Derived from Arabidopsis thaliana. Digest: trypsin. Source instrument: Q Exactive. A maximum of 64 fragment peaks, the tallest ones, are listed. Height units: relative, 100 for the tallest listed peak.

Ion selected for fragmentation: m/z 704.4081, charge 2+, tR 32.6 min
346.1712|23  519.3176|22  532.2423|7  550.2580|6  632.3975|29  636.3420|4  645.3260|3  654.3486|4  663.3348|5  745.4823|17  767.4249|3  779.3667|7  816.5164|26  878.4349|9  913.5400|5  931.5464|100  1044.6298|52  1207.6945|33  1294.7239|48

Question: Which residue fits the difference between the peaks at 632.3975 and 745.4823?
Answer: The residue mass of leucine or isoleucine (L/I) is 113.0841, which matches the gap of 113.0848.

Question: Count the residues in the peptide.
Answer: 13 residues in total.

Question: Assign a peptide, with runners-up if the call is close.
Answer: ISYIDAILGTTLK
Estimated probability: 99%
Also possible: none close

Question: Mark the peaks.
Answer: 519.3176 = y5, 632.3975 = y6, 745.4823 = y7, 816.5164 = y8, 931.5464 = y9, 1044.6298 = y10, 1207.6945 = y11, 1294.7239 = y12, 663.3348 = b6, 913.5400 = y9-H2O, 645.3260 = b6-H2O

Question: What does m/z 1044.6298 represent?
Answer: The signal at m/z 1044.6298 corresponds to y10, namely the last 10 residues (IDAILGTTLK), charge 1+.